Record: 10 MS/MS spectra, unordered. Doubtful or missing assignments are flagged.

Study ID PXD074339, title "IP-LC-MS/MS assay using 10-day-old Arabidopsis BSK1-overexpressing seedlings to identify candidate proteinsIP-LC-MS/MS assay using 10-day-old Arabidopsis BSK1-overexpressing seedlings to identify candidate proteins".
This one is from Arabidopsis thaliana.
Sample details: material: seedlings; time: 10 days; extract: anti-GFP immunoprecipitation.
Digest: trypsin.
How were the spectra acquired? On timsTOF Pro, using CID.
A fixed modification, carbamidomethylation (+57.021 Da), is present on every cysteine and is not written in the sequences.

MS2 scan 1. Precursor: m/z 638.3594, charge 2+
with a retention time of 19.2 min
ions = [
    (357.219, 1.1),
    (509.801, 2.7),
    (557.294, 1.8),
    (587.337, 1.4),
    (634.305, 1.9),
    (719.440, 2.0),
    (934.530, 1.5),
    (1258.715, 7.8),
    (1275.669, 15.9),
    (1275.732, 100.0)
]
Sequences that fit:
- KEVAEFIQRR - 0.90
Modifications: none | Formula: C56H94N18O16 | Species: Arabidopsis thaliana | Neutral mass: 1274.704 Da
Interpreted peaks: y(8) 2+ (509.801), y(5) (719.440), b(5) (557.294), b(3) (357.219)

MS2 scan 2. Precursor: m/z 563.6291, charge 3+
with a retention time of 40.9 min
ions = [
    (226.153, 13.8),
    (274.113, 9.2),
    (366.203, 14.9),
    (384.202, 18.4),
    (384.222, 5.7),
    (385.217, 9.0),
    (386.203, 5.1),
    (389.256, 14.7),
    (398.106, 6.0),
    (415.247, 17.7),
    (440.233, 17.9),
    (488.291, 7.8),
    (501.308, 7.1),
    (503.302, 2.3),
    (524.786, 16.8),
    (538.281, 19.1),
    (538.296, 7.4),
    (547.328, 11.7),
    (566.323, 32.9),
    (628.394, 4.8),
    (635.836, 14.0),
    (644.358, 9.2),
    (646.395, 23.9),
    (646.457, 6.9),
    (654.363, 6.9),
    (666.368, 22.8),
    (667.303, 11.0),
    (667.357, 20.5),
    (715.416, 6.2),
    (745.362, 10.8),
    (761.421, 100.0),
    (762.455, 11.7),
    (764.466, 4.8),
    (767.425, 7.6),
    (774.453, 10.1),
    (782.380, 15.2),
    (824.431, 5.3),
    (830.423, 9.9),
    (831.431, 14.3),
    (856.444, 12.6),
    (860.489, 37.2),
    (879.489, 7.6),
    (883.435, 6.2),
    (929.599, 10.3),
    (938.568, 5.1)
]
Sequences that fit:
- HFVPGQYVDVTGITR - 0.99
Modifications: none | Formula: C77H117N21O22 | Neutral mass: 1687.865 Da
Interpreted peaks: y(7) (761.421), y(8) (860.489), y(6) (646.395), b(5) (538.281), b(3) (384.202), y(3) (389.256), y(5) (547.328), y(14)-H2O 2+ (767.425), y(6)-H2O (628.394)

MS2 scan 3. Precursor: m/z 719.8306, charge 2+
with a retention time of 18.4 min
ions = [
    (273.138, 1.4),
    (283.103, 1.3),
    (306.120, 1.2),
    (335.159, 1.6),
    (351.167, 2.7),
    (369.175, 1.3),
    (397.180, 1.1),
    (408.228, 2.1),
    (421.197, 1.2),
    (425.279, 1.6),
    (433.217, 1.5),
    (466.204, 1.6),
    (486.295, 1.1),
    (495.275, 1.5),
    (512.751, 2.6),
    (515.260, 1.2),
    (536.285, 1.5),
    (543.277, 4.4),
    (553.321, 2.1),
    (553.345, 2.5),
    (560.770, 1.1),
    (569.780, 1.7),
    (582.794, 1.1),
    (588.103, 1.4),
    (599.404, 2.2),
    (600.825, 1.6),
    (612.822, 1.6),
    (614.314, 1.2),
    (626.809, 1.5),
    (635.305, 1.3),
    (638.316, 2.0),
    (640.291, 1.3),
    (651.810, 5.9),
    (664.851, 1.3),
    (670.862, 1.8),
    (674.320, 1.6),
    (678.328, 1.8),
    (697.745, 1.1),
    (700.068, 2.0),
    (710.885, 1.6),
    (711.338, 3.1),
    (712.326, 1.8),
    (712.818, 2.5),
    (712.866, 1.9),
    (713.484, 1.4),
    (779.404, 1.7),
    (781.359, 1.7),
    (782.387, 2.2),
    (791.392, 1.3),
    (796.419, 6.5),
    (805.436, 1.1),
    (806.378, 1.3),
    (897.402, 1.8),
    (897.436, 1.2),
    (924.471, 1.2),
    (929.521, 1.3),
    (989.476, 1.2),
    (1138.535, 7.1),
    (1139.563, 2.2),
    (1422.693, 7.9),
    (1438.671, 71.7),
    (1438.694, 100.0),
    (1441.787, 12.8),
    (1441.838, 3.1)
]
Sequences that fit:
- HYNKDFGIECR - 0.90
Modifications: only the fixed ones | Formula: C62H91N19O19S | Species: Arabidopsis thaliana | Neutral mass: 1437.647 Da
Interpreted peaks: p (1438.671), y(9) (1138.535), b(4) (543.277), y(8) 2+ (512.751), y(9) 2+ (569.780), y(6) (781.359), a(2) (273.138), b(5)-H2O (640.291), y(9)-H2O 2+ (560.770)

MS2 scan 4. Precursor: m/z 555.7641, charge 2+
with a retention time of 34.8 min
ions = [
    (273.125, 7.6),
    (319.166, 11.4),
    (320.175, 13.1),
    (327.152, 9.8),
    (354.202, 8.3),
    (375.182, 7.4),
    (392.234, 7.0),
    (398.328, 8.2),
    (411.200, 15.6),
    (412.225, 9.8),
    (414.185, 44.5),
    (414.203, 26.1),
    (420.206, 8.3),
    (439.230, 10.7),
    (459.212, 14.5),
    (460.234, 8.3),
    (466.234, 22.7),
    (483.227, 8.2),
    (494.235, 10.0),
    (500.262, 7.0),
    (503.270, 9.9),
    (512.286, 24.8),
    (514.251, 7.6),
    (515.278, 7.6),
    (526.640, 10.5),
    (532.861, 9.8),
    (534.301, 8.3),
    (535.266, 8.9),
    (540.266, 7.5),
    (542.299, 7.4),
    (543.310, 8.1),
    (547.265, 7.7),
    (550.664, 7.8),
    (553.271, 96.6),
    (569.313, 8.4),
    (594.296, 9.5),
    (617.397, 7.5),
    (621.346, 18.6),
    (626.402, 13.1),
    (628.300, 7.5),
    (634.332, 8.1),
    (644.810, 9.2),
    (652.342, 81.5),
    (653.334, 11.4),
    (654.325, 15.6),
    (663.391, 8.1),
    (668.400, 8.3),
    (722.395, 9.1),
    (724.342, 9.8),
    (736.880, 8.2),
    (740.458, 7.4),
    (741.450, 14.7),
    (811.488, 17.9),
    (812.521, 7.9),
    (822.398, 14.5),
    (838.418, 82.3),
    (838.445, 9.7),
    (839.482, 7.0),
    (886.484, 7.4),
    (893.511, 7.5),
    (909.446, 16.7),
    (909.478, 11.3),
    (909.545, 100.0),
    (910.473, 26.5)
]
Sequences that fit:
- SNAWVSFDGK - 0.99
Modifications: none | Formula: C50H71N13O16 | Neutral mass: 1109.514 Da
Interpreted peaks: y(5) (553.271), y(7) (838.418), y(6) (652.342), y(4) (466.234), y(8) (909.446), y(7)-NH3 2+ (411.200), b(4) (459.212), y(3) (319.166), y(5)-H2O (535.266), y(6)-H2O (634.332), p-NH3 2+ (547.265), b(3) (273.125), b(5)-H2O (540.266)

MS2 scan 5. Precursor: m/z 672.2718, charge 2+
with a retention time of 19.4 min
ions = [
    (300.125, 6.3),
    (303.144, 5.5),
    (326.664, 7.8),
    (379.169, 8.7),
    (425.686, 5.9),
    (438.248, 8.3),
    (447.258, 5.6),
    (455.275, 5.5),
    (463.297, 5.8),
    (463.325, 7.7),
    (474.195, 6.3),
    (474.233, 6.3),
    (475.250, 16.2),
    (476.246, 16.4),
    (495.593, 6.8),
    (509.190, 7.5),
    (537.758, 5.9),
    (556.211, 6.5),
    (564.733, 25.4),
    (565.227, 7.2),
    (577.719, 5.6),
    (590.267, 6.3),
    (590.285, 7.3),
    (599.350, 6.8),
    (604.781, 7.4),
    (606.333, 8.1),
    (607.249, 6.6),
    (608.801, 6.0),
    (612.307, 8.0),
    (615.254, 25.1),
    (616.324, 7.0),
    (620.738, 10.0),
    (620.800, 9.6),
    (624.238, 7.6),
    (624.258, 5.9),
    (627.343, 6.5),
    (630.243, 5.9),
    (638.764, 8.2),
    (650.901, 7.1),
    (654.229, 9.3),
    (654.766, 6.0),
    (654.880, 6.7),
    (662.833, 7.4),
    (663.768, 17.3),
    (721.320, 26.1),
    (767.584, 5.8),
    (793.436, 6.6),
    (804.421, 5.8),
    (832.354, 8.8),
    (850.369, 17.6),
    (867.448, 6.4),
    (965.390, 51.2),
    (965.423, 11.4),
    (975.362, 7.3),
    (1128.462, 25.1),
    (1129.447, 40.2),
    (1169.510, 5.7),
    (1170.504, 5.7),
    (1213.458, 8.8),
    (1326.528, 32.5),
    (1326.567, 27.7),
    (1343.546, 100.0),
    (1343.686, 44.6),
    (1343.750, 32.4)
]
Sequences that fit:
- NTYDEMDHYR - 0.99
Modifications: none | Formula: C56H78N16O21S | Neutral mass: 1342.529 Da
Interpreted peaks: p (1343.546), y(7) (965.390), y(5) (721.320), y(8) 2+ (564.733), y(9) 2+ (615.254), y(8) (1128.462), y(6) (850.369), p-NH3 2+ (663.768), y(3) (475.250), y(6)-H2O (832.354), b(3) (379.169), y(8)-NH3 2+ (556.211), y(7)-H2O 2+ (474.195), y(4) (590.267), y(6) 2+ (425.686)

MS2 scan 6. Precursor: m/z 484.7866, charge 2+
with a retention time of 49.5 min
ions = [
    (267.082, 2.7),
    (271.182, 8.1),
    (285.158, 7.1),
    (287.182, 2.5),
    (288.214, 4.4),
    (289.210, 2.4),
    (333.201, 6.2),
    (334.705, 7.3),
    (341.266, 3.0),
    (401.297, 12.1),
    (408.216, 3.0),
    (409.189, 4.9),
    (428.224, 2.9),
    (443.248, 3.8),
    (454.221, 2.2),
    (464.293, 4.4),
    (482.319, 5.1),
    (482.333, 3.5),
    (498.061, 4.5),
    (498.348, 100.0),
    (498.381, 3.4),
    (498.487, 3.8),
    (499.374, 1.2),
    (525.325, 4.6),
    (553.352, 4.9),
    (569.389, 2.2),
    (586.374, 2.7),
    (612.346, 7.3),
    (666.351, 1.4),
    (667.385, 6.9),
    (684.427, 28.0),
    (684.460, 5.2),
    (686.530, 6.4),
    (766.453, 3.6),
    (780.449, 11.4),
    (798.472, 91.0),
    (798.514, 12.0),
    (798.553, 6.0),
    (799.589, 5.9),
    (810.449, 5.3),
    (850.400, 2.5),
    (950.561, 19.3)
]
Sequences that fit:
- GINWPLIR - 0.90
Modifications: none | Formula: C46H73N13O10 | Neutral mass: 967.559 Da
Interpreted peaks: y(4) (498.348), y(6) (798.472), y(5) (684.427), b(3) (285.158), y(5)-NH3 (667.385)

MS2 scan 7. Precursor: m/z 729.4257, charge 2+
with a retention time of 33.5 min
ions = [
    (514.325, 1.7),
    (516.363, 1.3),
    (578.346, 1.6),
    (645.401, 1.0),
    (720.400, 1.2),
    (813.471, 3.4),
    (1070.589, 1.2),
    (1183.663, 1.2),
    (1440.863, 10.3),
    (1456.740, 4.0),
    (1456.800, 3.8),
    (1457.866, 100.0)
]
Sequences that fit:
- RFPIGLEEQIKK - 0.60
Neutral mass: 1456.837 Da
Interpreted peaks: b(7) (813.471), b(10) (1183.663), y(5) (645.401)

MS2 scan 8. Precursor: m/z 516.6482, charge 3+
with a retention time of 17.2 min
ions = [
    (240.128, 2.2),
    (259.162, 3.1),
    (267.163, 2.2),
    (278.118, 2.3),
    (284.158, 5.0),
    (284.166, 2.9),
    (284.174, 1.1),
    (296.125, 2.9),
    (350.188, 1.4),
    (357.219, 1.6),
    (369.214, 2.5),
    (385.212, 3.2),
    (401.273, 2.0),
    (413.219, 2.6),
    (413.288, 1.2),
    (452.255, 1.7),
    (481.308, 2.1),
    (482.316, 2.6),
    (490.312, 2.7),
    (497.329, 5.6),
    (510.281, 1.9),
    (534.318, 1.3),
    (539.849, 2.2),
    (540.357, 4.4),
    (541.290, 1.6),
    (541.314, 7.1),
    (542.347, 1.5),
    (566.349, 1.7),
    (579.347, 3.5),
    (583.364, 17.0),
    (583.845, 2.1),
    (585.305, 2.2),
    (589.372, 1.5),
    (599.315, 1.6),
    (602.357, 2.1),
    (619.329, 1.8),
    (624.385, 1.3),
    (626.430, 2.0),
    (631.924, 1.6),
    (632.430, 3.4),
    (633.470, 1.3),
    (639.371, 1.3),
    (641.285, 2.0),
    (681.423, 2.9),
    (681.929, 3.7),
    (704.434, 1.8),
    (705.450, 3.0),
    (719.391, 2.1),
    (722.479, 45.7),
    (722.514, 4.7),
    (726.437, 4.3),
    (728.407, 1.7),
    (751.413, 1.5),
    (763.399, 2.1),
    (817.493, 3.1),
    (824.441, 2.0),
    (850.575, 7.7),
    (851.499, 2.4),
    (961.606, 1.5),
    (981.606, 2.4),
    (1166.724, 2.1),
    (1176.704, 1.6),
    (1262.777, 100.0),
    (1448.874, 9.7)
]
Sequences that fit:
- VSVPSVEKPKPKPR - 0.99
Modifications: none | Formula: C70H122N20O19 | Neutral mass: 1546.923 Da
Interpreted peaks: y(11) (1262.777), y(6) (722.479), y(10) 2+ (583.364), y(13) (1448.874), y(7) (850.575), y(4) (497.329), y(12) 2+ 13C (681.929), y(6)-NH3 (705.450), y(12) 2+ (681.423), int SVP (284.166), y(8) 2+ (490.312), y(9) 2+ (539.849), y(8)-H2O 2+ (481.308), b(5)-H2O (452.255), int VEK (357.219), y(8)-H2O (961.606)

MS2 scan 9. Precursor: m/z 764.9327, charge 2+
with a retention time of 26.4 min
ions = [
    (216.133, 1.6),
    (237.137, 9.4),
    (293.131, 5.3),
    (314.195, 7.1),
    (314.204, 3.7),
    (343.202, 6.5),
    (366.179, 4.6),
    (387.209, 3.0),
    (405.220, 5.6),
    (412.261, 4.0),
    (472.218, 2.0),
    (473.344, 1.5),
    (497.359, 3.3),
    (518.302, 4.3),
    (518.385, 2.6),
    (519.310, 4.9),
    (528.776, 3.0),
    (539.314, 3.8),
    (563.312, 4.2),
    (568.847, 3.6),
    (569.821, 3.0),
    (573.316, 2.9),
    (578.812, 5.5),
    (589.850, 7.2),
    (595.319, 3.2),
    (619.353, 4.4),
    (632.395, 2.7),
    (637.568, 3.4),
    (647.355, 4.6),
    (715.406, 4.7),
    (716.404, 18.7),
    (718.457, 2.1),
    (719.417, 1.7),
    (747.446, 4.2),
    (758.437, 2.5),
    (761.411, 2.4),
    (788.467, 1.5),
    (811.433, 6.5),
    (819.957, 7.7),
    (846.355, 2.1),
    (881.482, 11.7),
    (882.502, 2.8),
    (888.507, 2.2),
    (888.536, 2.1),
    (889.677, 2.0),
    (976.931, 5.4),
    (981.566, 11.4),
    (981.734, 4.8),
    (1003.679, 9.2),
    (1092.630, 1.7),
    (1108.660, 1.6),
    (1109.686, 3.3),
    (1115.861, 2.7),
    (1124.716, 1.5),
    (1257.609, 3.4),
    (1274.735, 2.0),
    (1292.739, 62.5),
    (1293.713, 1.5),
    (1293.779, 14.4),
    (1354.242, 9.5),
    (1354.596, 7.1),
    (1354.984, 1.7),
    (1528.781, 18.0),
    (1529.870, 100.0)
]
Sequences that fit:
- VHPSKVYSLIGSGGK - 0.90
Modifications: none | Formula: C69H113N19O20 | Neutral mass: 1527.851 Da
Interpreted peaks: y(13) (1292.739), y(9) (881.482), b(2) (237.137), y(5) (405.220), y(14) 2+ (715.406), y(6) (518.302), int PSKV (412.261), y(5)-H2O (387.209), y(13)-H2O (1274.735), y(11) (1108.660)

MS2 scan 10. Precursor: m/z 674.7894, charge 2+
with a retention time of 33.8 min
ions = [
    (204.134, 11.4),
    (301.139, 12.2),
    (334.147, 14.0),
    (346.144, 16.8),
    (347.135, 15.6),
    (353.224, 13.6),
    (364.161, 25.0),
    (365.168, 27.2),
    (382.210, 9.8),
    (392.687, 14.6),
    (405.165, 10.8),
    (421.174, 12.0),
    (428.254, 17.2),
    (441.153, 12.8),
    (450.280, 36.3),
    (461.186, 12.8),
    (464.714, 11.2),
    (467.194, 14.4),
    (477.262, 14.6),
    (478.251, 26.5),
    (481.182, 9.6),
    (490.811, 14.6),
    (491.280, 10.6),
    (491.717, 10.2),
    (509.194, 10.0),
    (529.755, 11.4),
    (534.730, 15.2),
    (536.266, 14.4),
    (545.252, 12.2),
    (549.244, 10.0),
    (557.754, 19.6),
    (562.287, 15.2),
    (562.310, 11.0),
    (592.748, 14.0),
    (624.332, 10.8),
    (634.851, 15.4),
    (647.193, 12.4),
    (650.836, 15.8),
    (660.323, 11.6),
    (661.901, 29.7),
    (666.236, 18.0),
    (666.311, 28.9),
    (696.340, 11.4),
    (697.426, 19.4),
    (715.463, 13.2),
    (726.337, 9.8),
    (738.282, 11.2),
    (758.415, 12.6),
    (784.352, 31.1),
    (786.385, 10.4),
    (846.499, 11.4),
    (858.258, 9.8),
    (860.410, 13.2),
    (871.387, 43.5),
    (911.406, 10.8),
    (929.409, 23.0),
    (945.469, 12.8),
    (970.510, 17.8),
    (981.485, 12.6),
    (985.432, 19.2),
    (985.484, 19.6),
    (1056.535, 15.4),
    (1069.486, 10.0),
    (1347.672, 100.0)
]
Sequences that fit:
- ESFGGSCFICGK - 0.99
Modifications: only the fixed ones | Formula: C57H85N15O19S2 | Species: Arabidopsis thaliana | Neutral mass: 1347.564 Da
Interpreted peaks: y(7) (871.387), y(6) (784.352), y(3) (364.161), y(10)-H2O 2+ (557.754), y(9) (985.432), b(3)-H2O (346.144), y(3)-NH3 (347.135), y(6) 2+ (392.687), b(4) (421.174), y(2) (204.134), y(8) 2+ (464.714), y(5) (624.332)